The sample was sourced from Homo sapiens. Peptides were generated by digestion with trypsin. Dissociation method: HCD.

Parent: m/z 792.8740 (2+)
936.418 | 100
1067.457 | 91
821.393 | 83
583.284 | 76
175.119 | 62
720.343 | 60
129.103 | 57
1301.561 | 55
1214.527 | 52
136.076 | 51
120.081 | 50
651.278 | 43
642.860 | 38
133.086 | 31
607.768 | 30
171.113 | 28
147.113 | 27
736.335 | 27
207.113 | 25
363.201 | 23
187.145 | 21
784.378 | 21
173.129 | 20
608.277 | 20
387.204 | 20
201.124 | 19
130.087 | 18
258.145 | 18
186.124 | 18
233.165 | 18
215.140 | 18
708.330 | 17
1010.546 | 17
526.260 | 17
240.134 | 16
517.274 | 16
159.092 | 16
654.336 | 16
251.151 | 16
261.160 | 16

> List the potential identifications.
{"LGLSFMDTHGYSTR": "99%"}

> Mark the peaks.
936.418 y8 | 1067.457 y9 | 821.393 y7 | 583.284 y5 | 175.119 y1 | 720.343 y6 | 1301.561 y11 | 1214.527 y10 | 136.076 imm(Y) | 120.081 imm(F) | 651.278 y11++ | 607.768 y10++ | 171.113 b2 | 736.335 y13++ | 363.201 y3 | 173.129 int(LS-CO) | 201.124 int(LS) | 258.145 int(GLS) | 526.260 y4 | 240.134 int(GLS-H2O)

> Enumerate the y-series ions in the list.
y1, y3, y4, y5, y6, y7, y8, y9, y10, y11 and y13.

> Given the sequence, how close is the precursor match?
Theoretical m/z = 792.8774, thus error = -4.3 ppm.

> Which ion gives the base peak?
The peak at m/z 936.418 is the ion y8, which here means the last 8 residues (DTHGYSTR), charge 1+.